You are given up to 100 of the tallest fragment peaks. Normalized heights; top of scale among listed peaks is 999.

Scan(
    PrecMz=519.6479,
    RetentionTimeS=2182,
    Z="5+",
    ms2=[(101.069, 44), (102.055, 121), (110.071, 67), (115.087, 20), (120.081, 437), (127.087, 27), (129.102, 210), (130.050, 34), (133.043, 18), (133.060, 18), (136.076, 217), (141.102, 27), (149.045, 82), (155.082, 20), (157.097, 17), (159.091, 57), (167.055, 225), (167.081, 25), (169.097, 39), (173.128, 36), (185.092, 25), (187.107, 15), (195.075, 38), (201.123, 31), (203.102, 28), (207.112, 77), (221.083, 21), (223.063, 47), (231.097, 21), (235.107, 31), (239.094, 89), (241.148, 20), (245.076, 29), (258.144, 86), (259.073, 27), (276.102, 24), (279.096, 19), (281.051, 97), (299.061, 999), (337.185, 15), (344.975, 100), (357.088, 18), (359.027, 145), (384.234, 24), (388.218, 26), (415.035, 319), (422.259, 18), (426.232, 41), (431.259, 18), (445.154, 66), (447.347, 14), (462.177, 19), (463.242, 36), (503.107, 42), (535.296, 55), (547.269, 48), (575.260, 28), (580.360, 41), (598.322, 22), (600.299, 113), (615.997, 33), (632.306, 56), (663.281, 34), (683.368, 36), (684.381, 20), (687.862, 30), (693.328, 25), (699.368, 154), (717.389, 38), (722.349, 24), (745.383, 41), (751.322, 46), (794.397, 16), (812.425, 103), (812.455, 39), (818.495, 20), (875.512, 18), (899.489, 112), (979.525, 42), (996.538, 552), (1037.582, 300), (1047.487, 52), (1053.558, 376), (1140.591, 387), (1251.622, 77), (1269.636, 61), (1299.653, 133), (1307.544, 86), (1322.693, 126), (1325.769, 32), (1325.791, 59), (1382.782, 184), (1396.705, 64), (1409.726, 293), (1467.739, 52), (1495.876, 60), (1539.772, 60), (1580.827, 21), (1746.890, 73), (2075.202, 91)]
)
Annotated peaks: 101.069 -> a1; 102.055 -> imm E; 110.071 -> imm H; 133.043 -> imm C(cam); 136.076 -> imm Y; 159.091 -> imm W; 259.073 -> b2-NH3; 276.102 -> b2; 422.259 -> int(HRK); 445.154 -> b3-NH3; 462.177 -> b3; 463.242 -> y3; 547.269 -> a4; 575.260 -> b4; 600.299 -> y4; 699.368 -> y5; 812.455 -> y6; 899.489 -> y7; 979.525 -> y8-NH3; 996.538 -> y8; 1047.487 -> b8; 1053.558 -> y9; 1140.591 -> y10; 1251.622 -> y11-H2O; 1269.636 -> y11
Peptide call: QM[+15.9949]WISKQEYDESGPSIVHRKC[+57.0215], probability 99%
Modifications: oxidation on M2 and carbamidomethylation on C21
Error: -0.9 ppm
Cleavages seen: 13 of 20
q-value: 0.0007
Measured neutral mass: 2593.203 Da

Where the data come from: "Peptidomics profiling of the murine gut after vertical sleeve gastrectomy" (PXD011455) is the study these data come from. Organism: Mus musculus. Sample conditions: extract: 80% acetonitrile supernatant, HLB solid phase extraction, reduced and alkylated peptides. Prep note: protease digestion skipped. Data acquired on Q Exactive.